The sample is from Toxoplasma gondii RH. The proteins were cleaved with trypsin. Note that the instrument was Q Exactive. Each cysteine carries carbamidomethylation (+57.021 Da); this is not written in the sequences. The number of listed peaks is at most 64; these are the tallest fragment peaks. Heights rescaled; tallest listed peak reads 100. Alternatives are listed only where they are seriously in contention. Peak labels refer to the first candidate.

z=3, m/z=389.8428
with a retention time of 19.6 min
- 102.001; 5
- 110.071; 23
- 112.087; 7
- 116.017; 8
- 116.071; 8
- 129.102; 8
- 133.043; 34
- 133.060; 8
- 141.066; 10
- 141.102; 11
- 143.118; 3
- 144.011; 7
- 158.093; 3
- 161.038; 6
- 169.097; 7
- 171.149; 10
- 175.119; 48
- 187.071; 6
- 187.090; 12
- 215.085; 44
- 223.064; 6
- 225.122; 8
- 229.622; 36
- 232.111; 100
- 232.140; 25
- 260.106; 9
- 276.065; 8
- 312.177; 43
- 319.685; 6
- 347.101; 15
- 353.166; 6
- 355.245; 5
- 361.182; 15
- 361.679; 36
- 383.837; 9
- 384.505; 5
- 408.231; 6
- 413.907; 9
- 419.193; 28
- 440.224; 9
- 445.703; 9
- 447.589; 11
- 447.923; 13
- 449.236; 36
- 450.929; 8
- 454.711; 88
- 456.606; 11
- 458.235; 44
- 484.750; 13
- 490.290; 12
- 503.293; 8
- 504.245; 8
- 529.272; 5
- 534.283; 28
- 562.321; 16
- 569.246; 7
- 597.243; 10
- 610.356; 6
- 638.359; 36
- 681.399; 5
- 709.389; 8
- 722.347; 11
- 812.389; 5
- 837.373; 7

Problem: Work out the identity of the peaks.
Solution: {"232.11": "a(2)", "454.71": "y(7)++", "175.12": "y(1)", "312.18": "y(2)", "449.24": "y(3)", "361.68": "y(5)++", "133.04": "a(1)", "419.19": "y(6)++", "110.07": "imm(H)", "562.32": "y(4)", "347.10": "internal ADC", "722.35": "y(5)", "445.70": "y(7)-H2O++", "383.84": "p-H2O+++", "260.11": "b(2)", "225.12": "y(3)++", "504.25": "y(8)++", "276.07": "internal DC", "837.37": "y(6)", "112.09": "imm(R-NH3)", "187.07": "internal AD", "353.17": "y(5)-NH3++", "158.09": "y(1)-NH3"}

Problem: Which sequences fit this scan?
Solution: CVADCLHHR
Estimated confidence: 0.99
Other contenders: none found